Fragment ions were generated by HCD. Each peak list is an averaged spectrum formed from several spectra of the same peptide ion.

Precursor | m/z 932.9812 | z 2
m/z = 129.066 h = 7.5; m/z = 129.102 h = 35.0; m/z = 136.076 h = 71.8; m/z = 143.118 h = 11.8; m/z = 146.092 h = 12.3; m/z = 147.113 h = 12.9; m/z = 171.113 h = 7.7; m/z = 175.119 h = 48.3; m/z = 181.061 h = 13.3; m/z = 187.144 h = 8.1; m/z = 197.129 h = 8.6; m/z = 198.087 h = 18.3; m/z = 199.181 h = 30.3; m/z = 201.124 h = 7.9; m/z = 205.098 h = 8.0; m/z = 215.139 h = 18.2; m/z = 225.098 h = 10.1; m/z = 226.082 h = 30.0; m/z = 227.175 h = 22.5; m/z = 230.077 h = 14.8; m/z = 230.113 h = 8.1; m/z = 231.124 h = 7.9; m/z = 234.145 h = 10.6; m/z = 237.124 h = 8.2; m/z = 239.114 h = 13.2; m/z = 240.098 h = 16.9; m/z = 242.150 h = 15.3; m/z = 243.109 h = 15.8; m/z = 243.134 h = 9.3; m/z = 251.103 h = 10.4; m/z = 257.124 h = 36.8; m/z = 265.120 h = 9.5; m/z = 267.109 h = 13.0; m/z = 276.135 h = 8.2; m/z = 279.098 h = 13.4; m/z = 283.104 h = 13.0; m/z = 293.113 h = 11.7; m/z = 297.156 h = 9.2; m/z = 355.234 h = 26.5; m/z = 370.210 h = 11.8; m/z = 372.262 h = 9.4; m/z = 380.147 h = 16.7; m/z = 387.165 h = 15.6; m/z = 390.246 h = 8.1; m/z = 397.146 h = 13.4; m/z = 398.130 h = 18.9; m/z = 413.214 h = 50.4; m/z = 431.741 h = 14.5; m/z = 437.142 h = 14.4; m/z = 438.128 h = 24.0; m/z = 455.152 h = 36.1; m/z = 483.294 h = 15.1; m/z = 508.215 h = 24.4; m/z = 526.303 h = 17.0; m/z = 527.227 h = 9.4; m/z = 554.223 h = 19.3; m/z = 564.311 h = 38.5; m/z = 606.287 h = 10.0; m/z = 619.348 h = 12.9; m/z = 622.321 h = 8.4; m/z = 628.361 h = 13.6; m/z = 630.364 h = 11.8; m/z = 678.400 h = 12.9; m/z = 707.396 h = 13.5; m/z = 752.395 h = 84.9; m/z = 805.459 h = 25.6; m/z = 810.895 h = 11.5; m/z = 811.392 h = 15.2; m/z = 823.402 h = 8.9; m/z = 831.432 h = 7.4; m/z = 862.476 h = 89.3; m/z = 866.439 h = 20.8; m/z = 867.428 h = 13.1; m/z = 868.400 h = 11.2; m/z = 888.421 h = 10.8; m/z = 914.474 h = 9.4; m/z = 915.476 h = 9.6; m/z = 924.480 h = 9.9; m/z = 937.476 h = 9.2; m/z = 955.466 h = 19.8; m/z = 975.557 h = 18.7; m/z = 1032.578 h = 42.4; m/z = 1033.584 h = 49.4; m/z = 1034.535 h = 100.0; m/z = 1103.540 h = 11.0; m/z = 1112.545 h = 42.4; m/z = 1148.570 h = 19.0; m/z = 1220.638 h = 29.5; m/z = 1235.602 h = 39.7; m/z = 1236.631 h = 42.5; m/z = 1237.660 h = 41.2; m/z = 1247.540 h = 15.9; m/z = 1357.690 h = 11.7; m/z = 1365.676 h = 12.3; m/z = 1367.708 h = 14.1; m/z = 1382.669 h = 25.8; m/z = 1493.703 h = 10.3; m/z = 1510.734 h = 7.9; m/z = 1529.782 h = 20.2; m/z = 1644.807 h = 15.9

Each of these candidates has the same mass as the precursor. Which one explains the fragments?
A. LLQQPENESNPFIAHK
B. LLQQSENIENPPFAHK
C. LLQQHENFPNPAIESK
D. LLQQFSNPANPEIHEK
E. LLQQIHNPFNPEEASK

LLQQFSNPANPEIHEK (D). Matches among the b and y ions: 7 for A, 6 for B, 7 for C, 16 for D and 7 for E.

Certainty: secure
Peak labels: 129.102 y1-H2O, 147.113 y1, 199.181 a2, 227.175 b2, 355.234 b3, 370.210 internal LQQ, 413.214 y3, 483.294 b4, 526.303 y4, 606.287 internal PEIHE, 622.321 internal PANPEI, 630.364 b5, 752.395 y6, 810.895 y14-H2O 2+, 811.392 y14-NH3 2+, 831.432 b7, 866.439 y7, 867.428 y15-H2O 2+, 937.476 y8, 1034.535 y9, 1148.570 y10, 1235.602 y11, 1382.669 y12, 1493.703 y13-NH3, 1510.734 y13